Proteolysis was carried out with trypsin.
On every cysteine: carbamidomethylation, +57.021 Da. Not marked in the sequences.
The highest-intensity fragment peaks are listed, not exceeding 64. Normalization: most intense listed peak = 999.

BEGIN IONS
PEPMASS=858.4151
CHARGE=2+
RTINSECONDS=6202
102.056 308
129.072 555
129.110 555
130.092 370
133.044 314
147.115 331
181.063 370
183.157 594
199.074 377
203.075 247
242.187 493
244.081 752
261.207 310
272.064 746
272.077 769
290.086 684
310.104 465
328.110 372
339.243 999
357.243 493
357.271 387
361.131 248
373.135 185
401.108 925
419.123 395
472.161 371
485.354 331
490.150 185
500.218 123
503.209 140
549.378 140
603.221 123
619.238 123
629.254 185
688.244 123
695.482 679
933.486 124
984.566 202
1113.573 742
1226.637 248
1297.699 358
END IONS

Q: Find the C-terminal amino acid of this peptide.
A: K, that is, lysine.

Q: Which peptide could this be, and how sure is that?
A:
- ECEAIECEPIKPLK, probability 99%

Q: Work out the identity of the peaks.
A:
102.056: a1
133.044: imm(C(cam))
147.115: y1
242.187: y2-H2O
272.077: b2-H2O
290.086: b2
339.243: y3-H2O
357.243: y3
401.108: b3-H2O
419.123: b3
472.161: b4-H2O
485.354: y4
500.218: internal CEPI
549.378: internal PIKPL
695.482: y6
984.566: y8
1297.699: y11

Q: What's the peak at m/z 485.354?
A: m/z 485.354 is y4: the last 4 residues (KPLK), charge 1+.

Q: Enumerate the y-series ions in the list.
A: y1, y3, y4, y6, y8 and y11.

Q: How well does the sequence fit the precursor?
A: The mass error is -6.6 ppm, as the calculated m/z is 858.4208.

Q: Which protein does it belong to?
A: NADH dehydrogenase (BIZ48_04810, A0A1Q9J9H5, Helicobacter pylori), residues 729 to 742.